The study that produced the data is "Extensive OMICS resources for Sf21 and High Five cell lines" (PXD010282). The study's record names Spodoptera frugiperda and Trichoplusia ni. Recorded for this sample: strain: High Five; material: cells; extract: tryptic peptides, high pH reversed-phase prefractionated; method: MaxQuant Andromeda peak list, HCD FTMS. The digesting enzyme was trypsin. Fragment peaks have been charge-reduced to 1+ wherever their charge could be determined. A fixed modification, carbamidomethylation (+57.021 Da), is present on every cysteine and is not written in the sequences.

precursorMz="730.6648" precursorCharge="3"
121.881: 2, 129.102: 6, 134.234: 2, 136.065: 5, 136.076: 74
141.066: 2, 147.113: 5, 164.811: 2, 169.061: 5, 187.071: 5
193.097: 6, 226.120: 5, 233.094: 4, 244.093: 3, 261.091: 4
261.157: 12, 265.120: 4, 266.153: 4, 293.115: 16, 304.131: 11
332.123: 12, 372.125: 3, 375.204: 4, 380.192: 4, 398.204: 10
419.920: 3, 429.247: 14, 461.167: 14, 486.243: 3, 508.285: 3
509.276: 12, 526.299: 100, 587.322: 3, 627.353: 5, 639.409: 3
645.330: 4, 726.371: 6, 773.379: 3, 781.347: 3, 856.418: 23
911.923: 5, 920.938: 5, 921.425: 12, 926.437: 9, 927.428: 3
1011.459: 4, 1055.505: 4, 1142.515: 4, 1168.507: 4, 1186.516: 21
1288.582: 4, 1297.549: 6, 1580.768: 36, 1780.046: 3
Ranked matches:
1. EGYEMEYDRLNYTPPANK, probability 99%
Mods: none
Precursor error: -0.4 ppm
Matched intensity: 71%
Observed mass: 2188.973 Da
Residues whose order the peaks leave open: E1-G2, Y7-D8, L10-Y12, P15-A16
Fragment ions:
121.881: 2 [none], 129.102: 6 [y1-H2O], 134.234: 2 [none], 136.065: 5 [none], 136.076: 74 [imm(Y)]
141.066: 2 [none], 147.113: 5 [y1], 164.811: 2 [none], 169.061: 5 [b2-H2O], 187.071: 5 [b2]
193.097: 6 [none], 226.120: 5 [none], 233.094: 4 [internal EM-CO], 244.093: 3 [none], 261.091: 4 [internal EM]
261.157: 12 [y2], 265.120: 4 [internal YT], 266.153: 4 [internal PPA], 293.115: 16 [internal YE], 304.131: 11 [none]
332.123: 12 [b3-H2O], 372.125: 3 [none], 375.204: 4 [none], 380.192: 4 [internal PPAN], 398.204: 10 [none]
419.920: 3 [none], 429.247: 14 [y4], 461.167: 14 [b4-H2O], 486.243: 3 [none], 508.285: 3 [none]
509.276: 12 [y9++], 526.299: 100 [y5], 587.322: 3 [y10++], 627.353: 5 [y6], 639.409: 3 [none]
645.330: 4 [none], 726.371: 6 [y12++], 773.379: 3 [y7-NH3], 781.347: 3 [none], 856.418: 23 [y14++]
911.923: 5 [y15-H2O++], 920.938: 5 [y15++], 921.425: 12 [none], 926.437: 9 [none], 927.428: 3 [none]
1011.459: 4 [none], 1055.505: 4 [none], 1142.515: 4 [none], 1168.507: 4 [none], 1186.516: 21 [none]
1288.582: 4 [none], 1297.549: 6 [none], 1580.768: 36 [y13], 1780.046: 3 [none]